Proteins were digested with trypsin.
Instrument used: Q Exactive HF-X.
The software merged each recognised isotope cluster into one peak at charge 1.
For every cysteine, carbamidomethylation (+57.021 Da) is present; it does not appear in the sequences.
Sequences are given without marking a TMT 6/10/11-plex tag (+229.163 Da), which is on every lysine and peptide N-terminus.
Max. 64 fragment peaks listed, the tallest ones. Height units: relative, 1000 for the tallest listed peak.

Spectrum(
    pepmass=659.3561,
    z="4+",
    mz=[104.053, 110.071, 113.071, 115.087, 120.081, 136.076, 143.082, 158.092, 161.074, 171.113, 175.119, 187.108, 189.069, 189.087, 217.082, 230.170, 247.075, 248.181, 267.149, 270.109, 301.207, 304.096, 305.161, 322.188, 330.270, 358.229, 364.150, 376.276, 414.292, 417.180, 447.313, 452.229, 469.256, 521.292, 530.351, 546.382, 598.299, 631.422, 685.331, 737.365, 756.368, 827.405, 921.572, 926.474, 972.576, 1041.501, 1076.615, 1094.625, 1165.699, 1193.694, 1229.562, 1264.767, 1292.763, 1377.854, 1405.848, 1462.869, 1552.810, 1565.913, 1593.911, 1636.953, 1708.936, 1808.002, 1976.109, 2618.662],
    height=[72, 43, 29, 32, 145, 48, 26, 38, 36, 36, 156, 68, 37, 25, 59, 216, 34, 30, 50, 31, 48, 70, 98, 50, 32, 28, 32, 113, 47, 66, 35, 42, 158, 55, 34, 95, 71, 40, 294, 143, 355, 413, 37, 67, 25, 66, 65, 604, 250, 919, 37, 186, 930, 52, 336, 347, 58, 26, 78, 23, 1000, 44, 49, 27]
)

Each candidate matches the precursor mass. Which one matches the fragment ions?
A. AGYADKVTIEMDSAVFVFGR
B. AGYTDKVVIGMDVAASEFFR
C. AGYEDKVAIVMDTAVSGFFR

Choose B, AGYTDKVVIGMDVAASEFFR.

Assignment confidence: 0.99
Assignments: 104.053 Imm-M, 115.087 internal AA-CO, 120.081 Imm-F, 136.076 Imm-Y, 143.082 internal AA, 158.092 y1-NH3+, 161.074 internal GM-CO, 171.113 internal IG, 175.119 y1+, 189.069 internal GM, 189.087 internal TD-CO, 217.082 internal TD, 230.170 whole tag, 247.075 internal MD, 301.207 b1+, 304.096 internal GMD, 305.161 y2-NH3+, 322.188 y2+, 358.229 b2+, 364.150 internal SEF, 417.180 internal IGMD, 452.229 y3-NH3+, 469.256 y3+, 521.292 b3+, 598.299 y4+, 685.331 y5+, 737.365 b5+, 756.368 y6+, 827.405 y7+, 926.474 y8+, 1041.501 y9+, 1076.615 b6-H2O+, 1094.625 b6+, 1165.699 a7+, 1193.694 b7+, 1229.562 y11+, 1264.767 a8+, 1292.763 b8+, 1377.854 a9+, 1405.848 b9+, 1462.869 b10+, 1565.913 a11+, 1593.911 b11+, 1708.936 b12+, 1808.002 b13+